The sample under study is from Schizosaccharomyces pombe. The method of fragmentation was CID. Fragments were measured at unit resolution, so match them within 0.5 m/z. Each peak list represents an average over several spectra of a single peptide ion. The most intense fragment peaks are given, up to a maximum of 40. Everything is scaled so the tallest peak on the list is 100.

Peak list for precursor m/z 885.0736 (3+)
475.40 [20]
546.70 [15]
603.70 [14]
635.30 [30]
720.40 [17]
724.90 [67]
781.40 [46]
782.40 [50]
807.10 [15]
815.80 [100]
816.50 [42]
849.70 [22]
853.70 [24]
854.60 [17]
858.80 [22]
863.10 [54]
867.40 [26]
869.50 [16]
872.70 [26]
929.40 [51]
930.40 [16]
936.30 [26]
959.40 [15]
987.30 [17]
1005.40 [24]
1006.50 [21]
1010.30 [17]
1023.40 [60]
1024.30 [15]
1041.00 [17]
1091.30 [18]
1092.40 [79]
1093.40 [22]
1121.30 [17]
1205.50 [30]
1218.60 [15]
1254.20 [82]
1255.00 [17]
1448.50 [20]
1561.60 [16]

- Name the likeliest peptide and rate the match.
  {"GANGLC(+57.02)YSSLPDNVIYFFC(+57.02)EQAK": 0.99}

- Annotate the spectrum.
  y4 = 475.40; y5 = 635.30; y6 = 782.40; y7 = 929.40; y8 = 1092.40; y8++ = 546.70; y9 = 1205.50; y13++ = 815.80; y14++ = 872.70; y16++ = 959.40; y17++ = 1041.00; y18++ = 1121.30; b10 = 1023.40; b14 = 1448.50; b14++ = 724.90; b15 = 1561.60; b15++ = 781.40; b16++ = 863.10; b17++ = 936.30; b18++ = 1010.30; b21++ = 1218.60; b22++ = 1254.20; b10-H2O = 1005.40; y7 M+1 = 930.40; b10 M+1 = 1024.30; y8 M+1 = 1093.40

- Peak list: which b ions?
  b10, b14, b15, b16, b17, b18, b21 and b22.